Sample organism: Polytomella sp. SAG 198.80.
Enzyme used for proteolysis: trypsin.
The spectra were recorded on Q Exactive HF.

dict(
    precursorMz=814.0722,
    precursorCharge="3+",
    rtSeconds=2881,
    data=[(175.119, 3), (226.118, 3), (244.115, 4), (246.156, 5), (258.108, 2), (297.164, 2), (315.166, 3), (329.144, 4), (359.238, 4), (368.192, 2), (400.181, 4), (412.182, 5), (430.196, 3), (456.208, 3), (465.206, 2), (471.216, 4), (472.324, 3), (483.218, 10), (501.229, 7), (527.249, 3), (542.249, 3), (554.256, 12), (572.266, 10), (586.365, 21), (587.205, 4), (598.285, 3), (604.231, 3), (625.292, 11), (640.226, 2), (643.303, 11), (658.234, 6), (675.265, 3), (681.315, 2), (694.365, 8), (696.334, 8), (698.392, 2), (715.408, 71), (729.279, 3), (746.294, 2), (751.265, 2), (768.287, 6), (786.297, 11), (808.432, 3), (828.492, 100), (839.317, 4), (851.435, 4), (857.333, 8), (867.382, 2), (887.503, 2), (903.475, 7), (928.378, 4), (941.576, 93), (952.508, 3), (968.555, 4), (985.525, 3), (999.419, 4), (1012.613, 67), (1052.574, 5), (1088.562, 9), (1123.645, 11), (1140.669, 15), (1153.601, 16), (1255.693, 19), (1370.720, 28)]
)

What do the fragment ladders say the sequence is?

With a charge of 3+, the precursor at m/z 814.0722 amounts to 2439.195 Da as a neutral molecule.

In the y series, reading runs from the C-terminus and begins at water plus a proton (19.018):
y1 175.119: +156.101 = R
y2 246.156: +71.037 = A
y3 359.238: +113.082 = L/I
y4 472.324: +113.086 = L/I
y5 586.365: +114.041 = N
y6 715.408: +129.043 = E
y7 828.492: +113.084 = L/I
y8 941.576: +113.084 = L/I
y9 1012.613: +71.037 = A
y10 1140.669: +128.056 = Q
y11 1255.693: +115.024 = D
y12 1370.720: +115.027 = D
Interval from the last y ion to the full peptide (MH+): 1069.48 = residues not identified by this step

b ladder from the N-terminus, baseline proton = 1.007:
b? 315.166: +314.159 = a gap that may be K + W (this step gives no order)
b? 430.196: +115.030 = D
b? 501.229: +71.033 = A
b? 572.266: +71.037 = A
b? 643.303: +71.037 = A

Given the precursor mass, the b ion at 643.303 and the y ion at 1370.720 break bonds that are 427.19 apart: residues not identified by this step

Reading, N- to C-terminus: (314.159 Da)DAAA(427.19 Da)DDQALLENLLAR (unresolved stretches are given as masses). L = Leu or Ile.

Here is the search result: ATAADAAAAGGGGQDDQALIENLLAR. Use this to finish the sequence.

- ATAA: calculated 314.159, observed 314.159
- AGGGGQ: calculated 427.182, observed 427.19
Peptide mass: 2439.199 Da (calculated).

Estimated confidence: 99%
Annotation: 175.119 (y1), 246.156 (y2), 359.238 (y3), 472.324 (y4), 586.365 (y5), 715.408 (y6), 828.492 (y7), 941.576 (y8), 1012.613 (y9), 1140.669 (y10), 1255.693 (y11), 1370.720 (y12), 315.166 (b4), 430.196 (b5), 501.229 (b6), 572.266 (b7), 643.303 (b8), 1123.645 (y10-NH3), 226.118 (b3-H2O), 412.182 (b5-H2O), 483.218 (b6-H2O), 554.256 (b7-H2O), 625.292 (b8-H2O), 696.334 (b9-H2O), 258.108 (internal AAD), 329.144 (internal AADA)